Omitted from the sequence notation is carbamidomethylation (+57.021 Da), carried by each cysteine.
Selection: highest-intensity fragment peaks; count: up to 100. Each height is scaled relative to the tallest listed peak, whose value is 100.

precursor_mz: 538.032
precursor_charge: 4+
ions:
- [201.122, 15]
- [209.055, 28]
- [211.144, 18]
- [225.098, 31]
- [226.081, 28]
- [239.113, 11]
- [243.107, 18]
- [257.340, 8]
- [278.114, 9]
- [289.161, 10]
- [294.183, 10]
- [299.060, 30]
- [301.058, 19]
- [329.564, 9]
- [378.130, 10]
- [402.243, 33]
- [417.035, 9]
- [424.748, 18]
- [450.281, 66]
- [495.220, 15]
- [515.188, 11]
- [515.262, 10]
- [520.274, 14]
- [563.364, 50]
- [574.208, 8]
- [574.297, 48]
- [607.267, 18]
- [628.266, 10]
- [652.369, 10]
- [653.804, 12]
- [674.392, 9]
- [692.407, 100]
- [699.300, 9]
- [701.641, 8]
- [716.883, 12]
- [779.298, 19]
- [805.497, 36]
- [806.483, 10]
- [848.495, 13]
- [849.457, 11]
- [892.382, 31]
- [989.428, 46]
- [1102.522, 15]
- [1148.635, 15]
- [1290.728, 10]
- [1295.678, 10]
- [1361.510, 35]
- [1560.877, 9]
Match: QNPLYTHFDDIIEIFKR
ID confidence: secure, 99%
PTMs: none | Explained intensity: 43% | Bond coverage: 8 of 16 | Protein match: Phosphomethylpyrimidine synthase (thiC, B1XIG4) | Measured neutral mass: 2148.099 Da | Order taken from the database: Q1-N2, P3-T6, D9-I11, F15-R17
Fragment assignments: {"b(2)-H2O": 225.098, "b(2)-NH3": 226.081, "b(2)": 243.107, "int FDD": 378.130, "y(3)": 450.281, "int HFDD": 515.188, "int LYTH": 515.262, "y(4)": 563.364, "b(10)-H2O(2+)": 607.267, "y(5)-H2O": 674.392, "y(5)": 692.407, "y(11)(2+)": 716.883, "y(6)": 805.497, "y(9)": 1148.635, "y(10)": 1295.678}

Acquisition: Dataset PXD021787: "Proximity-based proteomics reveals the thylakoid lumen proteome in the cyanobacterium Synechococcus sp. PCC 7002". Organisms in this study: Synechococcus sp. and Picosynechococcus sp. PCC 7002. APEX2 proximity labelling was used to map the thylakoid lumen proteome of the cyanobacterium Synechococcus sp. PCC 7002. Biotinylated proteins from cells expressing lumen-targeted PsbU-APEX2 were compared with those from cells expressing cytoplasmic GFP-APEX2 (two independent samples each) by label-free proteomics. Sample details: strain: PCC 7002; material: cells; medium: A+ medium, 37 °C, continuous light; treatment: biotin-phenol 2.5 mM 30 min then H2O2 10 mM 1 min (APEX2 labelling); extract: streptavidin enrichment of biotinylated proteins, on-bead trypsin digest. The enzyme used for digestion was trypsin. The instrument in this experiment was Q Exactive HF-X. Fragment m/z values are singly charged equivalents where a charge could be assigned, and as recorded otherwise.